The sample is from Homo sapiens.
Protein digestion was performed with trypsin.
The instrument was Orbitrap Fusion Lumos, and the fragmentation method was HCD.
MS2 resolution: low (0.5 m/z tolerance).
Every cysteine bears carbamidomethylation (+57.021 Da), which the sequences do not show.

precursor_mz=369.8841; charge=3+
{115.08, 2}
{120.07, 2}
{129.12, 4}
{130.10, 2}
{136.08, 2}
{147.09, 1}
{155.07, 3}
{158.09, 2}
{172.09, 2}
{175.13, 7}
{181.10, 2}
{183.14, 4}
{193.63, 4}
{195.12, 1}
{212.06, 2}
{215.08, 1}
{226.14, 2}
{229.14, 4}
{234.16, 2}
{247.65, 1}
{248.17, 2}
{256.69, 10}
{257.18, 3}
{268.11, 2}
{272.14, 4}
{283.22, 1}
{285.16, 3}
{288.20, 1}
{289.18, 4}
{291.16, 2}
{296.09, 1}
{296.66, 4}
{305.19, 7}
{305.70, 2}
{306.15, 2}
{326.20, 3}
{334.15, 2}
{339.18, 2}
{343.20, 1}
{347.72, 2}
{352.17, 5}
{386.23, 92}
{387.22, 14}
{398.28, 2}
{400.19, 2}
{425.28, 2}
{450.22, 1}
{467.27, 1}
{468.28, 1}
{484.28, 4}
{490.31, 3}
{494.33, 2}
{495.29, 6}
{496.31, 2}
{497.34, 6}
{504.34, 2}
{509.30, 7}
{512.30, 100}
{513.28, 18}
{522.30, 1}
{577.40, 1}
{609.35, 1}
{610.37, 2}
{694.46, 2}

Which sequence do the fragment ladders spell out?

The 3+ precursor at m/z 369.8841 corresponds to a neutral mass of 1106.630 Da.

The y series goes from the C-terminus, and its starting value is water plus a proton (19.018):
y1 175.13: +156.11 = R
y? 289.18: +114.05 = perhaps N, or G + G
y? 386.23: +97.05 = P
What is left from the last y ion to MH+: 721.41 = residues left unassigned

b ions, from the N-terminus, starting at a proton (1.007):
b2 285.16: +284.15 = possibly F + H, or H + M(+15.99), or K/Q + R
b3 398.28: +113.12 = L/I
b4 512.30: +114.02 = N

The complement of y 386.23 lies 210.12 from b 512.30: possibly L/I + P

What the steps support is (284.15 Da)LN(210.12 Da)P(114.05 Da)R; they leave the rest open. I and L are not distinguished.

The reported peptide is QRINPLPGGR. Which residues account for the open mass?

QR weighs 284.160, for the gap of 284.15.
PL weighs 210.137, for the gap of 210.12.
GG weighs 114.043, for the gap of 114.05.
The peptide's calculated mass is 1106.631 Da.

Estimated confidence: confident
Peak labels:
512.30: b4
386.23: y4
513.28: b4 M+1
387.22: y4 M+1
256.69: b4++
175.13: y1
305.19: b5++
495.29: b4-NH3
193.63: y4++
289.18: y3
484.28: a4
272.14: y3-NH3
490.31: y9++
285.16: b2
257.18: a2
158.09: y1-NH3
398.28: b3
496.31: b4-NH3 M+1